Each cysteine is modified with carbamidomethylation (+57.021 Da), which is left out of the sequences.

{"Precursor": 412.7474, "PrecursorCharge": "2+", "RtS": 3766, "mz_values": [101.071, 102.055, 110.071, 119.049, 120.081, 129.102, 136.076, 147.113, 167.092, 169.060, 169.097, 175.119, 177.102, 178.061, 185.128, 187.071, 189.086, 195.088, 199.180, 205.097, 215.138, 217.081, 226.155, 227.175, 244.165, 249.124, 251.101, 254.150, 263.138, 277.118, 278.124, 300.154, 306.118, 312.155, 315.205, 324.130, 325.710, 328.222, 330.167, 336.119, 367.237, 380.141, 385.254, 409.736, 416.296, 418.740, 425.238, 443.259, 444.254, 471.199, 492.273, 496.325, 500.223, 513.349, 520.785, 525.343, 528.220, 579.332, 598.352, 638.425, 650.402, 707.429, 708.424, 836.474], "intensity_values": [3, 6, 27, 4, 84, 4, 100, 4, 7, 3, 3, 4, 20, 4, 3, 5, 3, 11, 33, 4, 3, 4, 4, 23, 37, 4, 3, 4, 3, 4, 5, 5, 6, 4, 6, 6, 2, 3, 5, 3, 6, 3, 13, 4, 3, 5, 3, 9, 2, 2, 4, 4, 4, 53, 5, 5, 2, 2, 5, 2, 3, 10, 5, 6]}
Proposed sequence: EGLLPAPK
Probability: 90%
Elemental formula: C38H65N9O11
Mass error: -0.1 ppm
Explained intensity: 14%
Cleavages seen: 5 of 7
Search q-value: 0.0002
Fragment annotation: 102.055: a1; 129.102: y1-H2O; 147.113: y1; 169.060: b2-H2O; 187.071: b2; 226.155: y2-H2O; 244.165: y2; 300.154: b3; 315.205: y3; 492.273: b5-H2O; 525.343: y5; 638.425: y6
Probable co-eluting peptide: ILTDYGFEGHPLRK (4+), giving 227.175: b2; 328.222: b3; 416.296: y3; 513.349: y4; 707.429: y6; 836.474: y7

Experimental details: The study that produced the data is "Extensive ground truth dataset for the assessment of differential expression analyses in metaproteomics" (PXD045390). The proteins underwent trypsin digestion. The instrument was Orbitrap Exploris 480, and the fragmentation method was HCD.